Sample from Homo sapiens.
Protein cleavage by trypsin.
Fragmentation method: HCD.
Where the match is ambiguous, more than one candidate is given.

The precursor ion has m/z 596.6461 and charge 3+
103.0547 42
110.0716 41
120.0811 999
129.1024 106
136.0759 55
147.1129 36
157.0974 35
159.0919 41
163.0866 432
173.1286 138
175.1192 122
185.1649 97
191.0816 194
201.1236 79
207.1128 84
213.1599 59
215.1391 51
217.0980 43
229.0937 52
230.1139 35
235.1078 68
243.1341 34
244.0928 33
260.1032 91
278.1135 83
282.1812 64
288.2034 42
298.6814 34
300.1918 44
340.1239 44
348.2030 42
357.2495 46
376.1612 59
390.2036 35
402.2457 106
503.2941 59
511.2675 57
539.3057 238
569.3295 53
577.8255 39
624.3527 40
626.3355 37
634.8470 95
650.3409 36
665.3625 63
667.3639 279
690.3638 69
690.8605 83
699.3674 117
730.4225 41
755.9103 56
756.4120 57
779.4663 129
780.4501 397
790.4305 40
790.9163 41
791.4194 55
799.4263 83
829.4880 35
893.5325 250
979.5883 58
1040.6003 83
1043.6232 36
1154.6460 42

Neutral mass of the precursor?
1786.916 Da [(m/z − 1.00728) × 3].

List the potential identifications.
(+43.01)-FSLENNFLLQHNIR
Certainty: 0.99

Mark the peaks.
immonium H: 110.0716
immonium F: 120.0811
a1: 163.0866
internal SL-CO: 173.1286
y1: 175.1192
b1: 191.0816
internal SL: 201.1236
internal LE-CO: 215.1391
internal NN: 229.0937
internal LE: 243.1341
internal EN: 244.0928
b2-H2O: 260.1032
b2: 278.1135
y2: 288.2034
internal NNF: 376.1612
y3: 402.2457
y4: 539.3057
y9++: 577.8255
y10-NH3++: 626.3355
y10++: 634.8470
y5-NH3: 650.3409
y5: 667.3639
y11-H2O++: 690.3638
y11-NH3++: 690.8605
y11++: 699.3674
y12++: 755.9103
y12++ M+1: 756.4120
y6: 780.4501
y13-NH3++: 790.9163
y13-NH3++ M+1: 791.4194
y13++: 799.4263
y7: 893.5325
y8: 1040.6003
y9: 1154.6460

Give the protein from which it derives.
Signal transducer and activator of transcription 1-alpha/beta (STAT1, P42224), residues 71 to 84.

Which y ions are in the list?
y1, y2, y3, y4, y5, y6, y7, y8, y9, y10, y11, y12 and y13.